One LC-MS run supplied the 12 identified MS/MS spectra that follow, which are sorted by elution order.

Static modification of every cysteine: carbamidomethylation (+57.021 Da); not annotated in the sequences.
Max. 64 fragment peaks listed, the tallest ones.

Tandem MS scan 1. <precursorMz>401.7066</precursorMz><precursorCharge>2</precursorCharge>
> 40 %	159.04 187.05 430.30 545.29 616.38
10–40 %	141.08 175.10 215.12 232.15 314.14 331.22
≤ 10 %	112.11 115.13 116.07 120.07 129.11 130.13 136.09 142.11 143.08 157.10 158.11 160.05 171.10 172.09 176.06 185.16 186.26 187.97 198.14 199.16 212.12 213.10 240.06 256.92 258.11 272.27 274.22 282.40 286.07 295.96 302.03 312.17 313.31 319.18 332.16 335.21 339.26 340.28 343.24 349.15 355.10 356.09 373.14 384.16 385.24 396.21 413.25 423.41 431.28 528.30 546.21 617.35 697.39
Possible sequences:
1. DAADVVGR 99%
Calculated mass: 801.3981 Da
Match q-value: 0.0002
Neutral mass: 801.399 Da
Labelled peaks:
159.04	a2
187.05	b2
430.30	y4
616.38	y6
545.29	y5
331.22	y3
175.10	y1
215.12	y2-NH3
232.15	y2
314.14	y3-NH3
258.11	b3
158.11	y1-NH3
431.28	y4 13C
546.21	y5 13C
373.14	b4
240.06	b3-H2O
617.35	y6 13C
528.30	y5-NH3
355.10	b4-H2O
157.10	y1-H2O

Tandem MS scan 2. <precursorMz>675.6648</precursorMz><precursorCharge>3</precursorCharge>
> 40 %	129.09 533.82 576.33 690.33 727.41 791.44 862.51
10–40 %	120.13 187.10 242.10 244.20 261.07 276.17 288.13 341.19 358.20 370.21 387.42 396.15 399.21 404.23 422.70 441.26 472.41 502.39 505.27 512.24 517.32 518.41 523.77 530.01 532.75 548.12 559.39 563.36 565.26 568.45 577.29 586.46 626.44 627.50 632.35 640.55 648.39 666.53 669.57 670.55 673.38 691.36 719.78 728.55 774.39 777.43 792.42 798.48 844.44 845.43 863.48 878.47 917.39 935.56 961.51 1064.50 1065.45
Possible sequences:
1. FKQLMETGEVATNAM(+15.99)NPK 99%
Calculated mass: 2023.9707 Da
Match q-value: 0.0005
From protein: SRPBCC family protein (N4G62_01640, A0ABU5LLC8)
Neutral mass: 2023.973 Da
Labelled peaks:
791.44	y7
690.33	y6
862.51	y8
129.09	y1-H2O
576.33	y5
1064.50	b9
844.44	y8-H2O
505.27	y4
358.20	y3
244.20	y2
120.13	imm(F)
517.32	b4
792.42	y7 13C
648.39	b5
863.48	y8 13C
276.17	b2
777.43	b6
404.23	b3
532.75	b9 2+
691.36	y6 13C
1065.45	b9 13C
341.19	y3-NH3
961.51	y9
577.29	y5 13C
935.56	b8
774.39	y7-NH3
878.47	b7
523.77	b9-H2O 2+

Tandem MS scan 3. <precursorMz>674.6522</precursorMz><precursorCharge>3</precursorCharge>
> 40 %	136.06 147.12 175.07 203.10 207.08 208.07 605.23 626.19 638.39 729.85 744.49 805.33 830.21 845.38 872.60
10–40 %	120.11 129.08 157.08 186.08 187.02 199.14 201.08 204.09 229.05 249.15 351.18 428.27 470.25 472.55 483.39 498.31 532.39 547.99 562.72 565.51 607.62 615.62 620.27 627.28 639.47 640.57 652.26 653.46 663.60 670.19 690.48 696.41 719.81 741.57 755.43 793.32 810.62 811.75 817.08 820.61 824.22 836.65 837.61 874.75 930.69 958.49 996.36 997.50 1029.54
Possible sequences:
1. MAMNSEETVALTAGGHAFGK 90%
Calculated mass: 2020.9346 Da
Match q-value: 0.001
From protein: Catalase-peroxidase (katG, A0ABU5LLH5)
Neutral mass: 2020.935 Da
Labelled peaks:
845.38	y9
175.07	a2
744.49	y8 or y15 2+
203.10	b2
147.12	y1
836.65	b17 2+
129.08	y1-H2O
958.49	y10
1029.54	y11
187.02	y2-NH3
351.18	y3
120.11	imm(F)
186.08	y2-H2O or b2-NH3
615.62	y13 2+
793.32	b7
607.62	y18 3+

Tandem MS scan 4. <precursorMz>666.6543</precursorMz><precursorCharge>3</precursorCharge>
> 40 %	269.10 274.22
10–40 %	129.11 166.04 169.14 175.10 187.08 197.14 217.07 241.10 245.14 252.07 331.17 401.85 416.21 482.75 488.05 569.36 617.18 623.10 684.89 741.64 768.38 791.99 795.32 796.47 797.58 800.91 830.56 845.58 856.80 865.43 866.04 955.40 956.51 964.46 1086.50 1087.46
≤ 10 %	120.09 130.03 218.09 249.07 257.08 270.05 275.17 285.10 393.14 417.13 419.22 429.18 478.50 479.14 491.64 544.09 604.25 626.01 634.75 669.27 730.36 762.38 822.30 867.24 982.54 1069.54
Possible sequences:
1. MHFTINGQSHDIEVDVR 99%
Calculated mass: 1996.9425 Da
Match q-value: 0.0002
Neutral mass: 1996.941 Da
Labelled peaks:
274.22	y2
269.10	b2
865.43	y15 2+
845.58	y7
416.21	b3
791.99	y14 2+
623.10	y16 3+
684.89	y12 2+
617.18	y5
741.64	y13 2+
488.05	y4
241.10	a2
175.10	y1
626.01	b11-H2O 2+
730.36	y6
1069.54	y9
982.54	y8
634.75	b11 2+
491.64	y8 2+
419.22	y11 3+
257.08	y2-NH3
120.09	imm(F)
417.13	b3 13C

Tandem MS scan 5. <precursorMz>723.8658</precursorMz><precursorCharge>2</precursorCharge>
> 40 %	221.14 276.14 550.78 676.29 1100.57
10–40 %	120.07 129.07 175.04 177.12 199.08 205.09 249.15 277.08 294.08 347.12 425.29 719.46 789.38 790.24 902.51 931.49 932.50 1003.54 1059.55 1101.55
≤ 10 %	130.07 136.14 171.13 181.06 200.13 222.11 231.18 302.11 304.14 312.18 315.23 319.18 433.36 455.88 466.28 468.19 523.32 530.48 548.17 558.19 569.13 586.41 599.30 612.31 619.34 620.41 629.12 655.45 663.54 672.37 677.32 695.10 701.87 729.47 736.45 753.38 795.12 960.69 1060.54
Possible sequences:
1. GFAAPTILGADEER 99%
Calculated mass: 1445.7151 Da
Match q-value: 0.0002
From protein: Phosphotransferase (N4G62_06190, A0ABU5LNW1)
Neutral mass: 1445.717 Da
Labelled peaks:
276.14	b3
676.29	y6
1100.57	y10
550.78	y10 2+
789.38	y7
205.09	b2
120.07	imm(F)
177.12	a2
902.51	y8
1101.55	y10 13C
790.24	y7 13C
175.04	y1
347.12	b4
1003.54	y9
319.18	a4
433.36	y3
677.32	y6 13C
753.38	b8-H2O
619.34	y5
548.17	y4
304.14	y2
586.41	y11 2+

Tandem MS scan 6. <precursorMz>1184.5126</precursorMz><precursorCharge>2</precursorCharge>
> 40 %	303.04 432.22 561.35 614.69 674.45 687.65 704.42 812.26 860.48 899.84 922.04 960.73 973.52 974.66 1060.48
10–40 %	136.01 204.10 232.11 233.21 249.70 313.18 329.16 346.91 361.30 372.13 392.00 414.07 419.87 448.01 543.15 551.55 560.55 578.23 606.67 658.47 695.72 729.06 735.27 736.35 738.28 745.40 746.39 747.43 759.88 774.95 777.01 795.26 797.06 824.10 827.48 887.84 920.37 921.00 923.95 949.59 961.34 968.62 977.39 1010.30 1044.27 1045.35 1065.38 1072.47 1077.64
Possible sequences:
1. CACADCVCIVSVNNAIEAEGR 99%
Calculated mass: 2367.0076 Da
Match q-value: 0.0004
From protein: Metallothionein (HKX05_15865, A0A147HZF0)
Neutral mass: 2367.011 Da
Labelled peaks:
674.45	y6
561.35	y5
973.52	y9
432.22	y4
745.40	y7
232.11	b2 or y2
204.10	a2
361.30	y3
578.23	b5
392.00	b3
1072.47	y10
738.28	b6

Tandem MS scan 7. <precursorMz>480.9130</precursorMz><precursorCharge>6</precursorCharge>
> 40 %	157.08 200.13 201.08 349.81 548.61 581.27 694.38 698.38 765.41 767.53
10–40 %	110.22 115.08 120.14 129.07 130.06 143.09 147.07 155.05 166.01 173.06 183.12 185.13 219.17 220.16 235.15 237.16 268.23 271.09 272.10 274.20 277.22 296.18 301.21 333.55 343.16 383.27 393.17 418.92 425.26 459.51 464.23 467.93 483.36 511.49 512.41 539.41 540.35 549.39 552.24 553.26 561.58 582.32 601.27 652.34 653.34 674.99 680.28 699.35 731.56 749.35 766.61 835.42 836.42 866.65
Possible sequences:
1. ASHEGVIAAEAIAQALGNKDVHPHAMDK 99%
Calculated mass: 2879.4348 Da
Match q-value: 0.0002
Neutral mass: 2879.434 Da
Labelled peaks:
698.38	y6
581.27	b6
694.38	b7
765.41	b8
349.81	y6 2+
582.32	b6 13C
731.56	y13 2+
699.35	y6 13C
674.99	b14 2+
467.93	y8 2+
464.23	y4
836.42	b9
129.07	y1-H2O
601.27	y5
483.36	b10 2+
147.07	y1
418.92	b9 2+
425.26	b4
866.65	y16 2+
296.18	b3
383.27	b8 2+
835.42	y7
110.22	imm(H)
393.17	y3
268.23	a3
301.21	y5 2+

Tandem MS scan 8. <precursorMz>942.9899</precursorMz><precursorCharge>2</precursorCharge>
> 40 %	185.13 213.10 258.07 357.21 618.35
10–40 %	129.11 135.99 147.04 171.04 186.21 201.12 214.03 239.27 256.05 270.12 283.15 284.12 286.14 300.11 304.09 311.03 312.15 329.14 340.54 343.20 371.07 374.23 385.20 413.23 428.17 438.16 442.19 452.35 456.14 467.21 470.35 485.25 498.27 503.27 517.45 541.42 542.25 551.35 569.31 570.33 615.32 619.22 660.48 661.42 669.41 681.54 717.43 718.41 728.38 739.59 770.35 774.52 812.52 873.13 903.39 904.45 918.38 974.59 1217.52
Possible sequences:
1. LVAEGVVDQAWVDENIK 99%
Calculated mass: 1883.9629 Da
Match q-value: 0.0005
From protein: 2-oxoglutarate dehydrogenase E1 component (N4G62_02840, A0ABU5LM14)
Neutral mass: 1883.965 Da
Labelled peaks:
213.10	b2
185.13	a2
618.35	y5
357.21	y3-NH3
470.35	b5
717.43	y6
974.59	y8
569.31	b6
903.39	y7
284.12	b3
442.19	a5
385.20	a4
541.42	a6
503.27	y4
374.23	y3
129.11	y1-H2O
619.22	y5 13C
413.23	b4
452.35	b5-H2O
485.25	y4-H2O
1217.52	y10
551.35	b6-H2O
256.05	a3
147.04	y1

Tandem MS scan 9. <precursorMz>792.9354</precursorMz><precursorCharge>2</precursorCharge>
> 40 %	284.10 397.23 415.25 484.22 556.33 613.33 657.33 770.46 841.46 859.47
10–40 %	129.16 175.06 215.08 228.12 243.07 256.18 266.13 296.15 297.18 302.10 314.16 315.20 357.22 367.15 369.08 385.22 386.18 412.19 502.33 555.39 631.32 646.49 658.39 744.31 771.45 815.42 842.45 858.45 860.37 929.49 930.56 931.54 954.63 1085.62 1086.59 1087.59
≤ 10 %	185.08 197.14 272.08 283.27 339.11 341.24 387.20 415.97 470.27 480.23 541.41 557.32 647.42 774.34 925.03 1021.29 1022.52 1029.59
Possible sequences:
1. (+42.01)-ATSISEIALTPAAAAR 99%
Calculated mass: 1583.8519 Da
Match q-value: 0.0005
Neutral mass: 1583.856 Da
Labelled peaks:
556.33	y6
657.33	y7
397.23	b4-H2O
841.46	y9
770.46	y8
284.10	b3-H2O
613.33	b6-H2O
415.25	b4
484.22	b5-H2O
954.63	y10
744.31	b7
215.08	b2
302.10	b3
842.45	y9 13C
228.12	y2-H2O
631.32	b6
658.39	y7 13C
771.45	y8 13C
175.06	y1
815.42	b8
502.33	b5
197.14	b2-H2O
1029.59	b10
557.32	y6 13C

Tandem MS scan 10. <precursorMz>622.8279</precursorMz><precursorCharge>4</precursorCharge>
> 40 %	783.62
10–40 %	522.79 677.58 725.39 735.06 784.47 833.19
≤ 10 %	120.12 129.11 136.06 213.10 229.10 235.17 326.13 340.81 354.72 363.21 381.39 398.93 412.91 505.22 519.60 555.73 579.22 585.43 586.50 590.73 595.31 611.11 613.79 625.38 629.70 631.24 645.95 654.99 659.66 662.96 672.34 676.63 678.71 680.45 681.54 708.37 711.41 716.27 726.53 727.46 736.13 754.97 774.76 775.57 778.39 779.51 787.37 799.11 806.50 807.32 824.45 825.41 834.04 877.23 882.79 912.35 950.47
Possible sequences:
1. IDGGGPNNVVPDLAMLHVNFRPR 90%
Calculated mass: 2487.2805 Da
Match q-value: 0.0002
Neutral mass: 2487.282 Da
Labelled peaks:
783.62	y13 2+
677.58	y11 2+
833.19	y14 2+
522.79	y13 3+
735.06	y12 2+
725.39	b8
585.43	y9 2+
824.45	b9
120.12	imm(F)
726.53	b8 13C
229.10	b2
708.37	b8-NH3
825.41	b9 13C

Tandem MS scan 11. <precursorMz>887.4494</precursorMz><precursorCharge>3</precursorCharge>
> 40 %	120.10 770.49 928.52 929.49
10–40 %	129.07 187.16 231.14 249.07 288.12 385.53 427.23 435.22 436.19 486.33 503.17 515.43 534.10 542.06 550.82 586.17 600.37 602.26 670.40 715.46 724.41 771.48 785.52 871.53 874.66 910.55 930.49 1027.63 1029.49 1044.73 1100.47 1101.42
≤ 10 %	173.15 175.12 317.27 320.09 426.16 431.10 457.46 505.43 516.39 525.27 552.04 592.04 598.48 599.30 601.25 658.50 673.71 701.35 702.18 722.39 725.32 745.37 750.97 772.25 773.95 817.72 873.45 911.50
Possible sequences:
1. TIDRLADEDAVFTADVGTPAVWAAR 99%
Calculated mass: 2659.3242 Da
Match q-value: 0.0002
From protein: Pyruvate dehydrogenase [ubiquinone] (poxB, A0A147J6H4)
Neutral mass: 2659.326 Da
Labelled peaks:
928.52	y9
770.49	y7
120.10	imm(F)
929.49	y9 13C
550.82	b10 2+
871.53	y8
1100.47	b10
910.55	y9-H2O
771.48	y7 13C
503.17	y4
1027.63	y10
785.52	b7
600.37	b11 2+
515.43	b9 2+
670.40	b6
724.41	b13 2+
1101.42	b10 13C
187.16	a2
715.46	b13-H2O 2+
486.33	b4
602.26	y5
1029.49	b9
317.27	y3
750.97	b14-H2O 2+
598.48	y12-H2O 2+
175.12	y1
673.71	b12 2+
817.72	b15 2+
722.39	y14-H2O 2+

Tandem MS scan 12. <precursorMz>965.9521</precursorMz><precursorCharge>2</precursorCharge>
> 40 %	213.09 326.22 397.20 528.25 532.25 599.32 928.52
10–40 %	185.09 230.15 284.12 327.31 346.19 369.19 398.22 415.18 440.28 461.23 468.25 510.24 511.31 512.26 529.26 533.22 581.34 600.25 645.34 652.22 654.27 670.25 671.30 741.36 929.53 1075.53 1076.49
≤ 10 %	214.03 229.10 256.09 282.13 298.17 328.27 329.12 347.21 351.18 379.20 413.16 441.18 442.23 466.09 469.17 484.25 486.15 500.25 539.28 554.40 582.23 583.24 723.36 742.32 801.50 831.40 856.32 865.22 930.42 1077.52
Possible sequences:
1. SDPDLAAADFPWIADNGR 99%
Calculated mass: 1929.8857 Da
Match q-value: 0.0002
Neutral mass: 1929.890 Da
Labelled peaks:
928.52	y8
532.25	y5
397.20	b4-H2O
528.25	b5
599.32	b6
929.53	y8 13C
670.25	b7
346.19	y3
581.34	b6-H2O
1075.53	y9
461.23	y4
1076.49	y9 13C
741.36	b8
600.25	b6 13C
533.22	y5 13C
510.24	b5-H2O
185.09	b2-H2O
415.18	b4
398.22	b4-H2O 13C
671.30	b7 13C
645.34	y6
652.22	b7-H2O
529.26	b5 13C
865.22	y16 2+
500.25	a5
582.23	b6-H2O 13C
831.40	y7
856.32	b9
742.32	b8 13C
282.13	b3-H2O
723.36	b8-H2O

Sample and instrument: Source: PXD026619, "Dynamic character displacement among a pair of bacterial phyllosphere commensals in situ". The study covers Rhizobium sp. Leaf68 and Sphingomonas sp. Leaf257. The proteins had been digested by trypsin. Recorded with HCD fragmentation (instrument: Orbitrap Fusion). The fragment scans are low resolution (about ±0.5 m/z).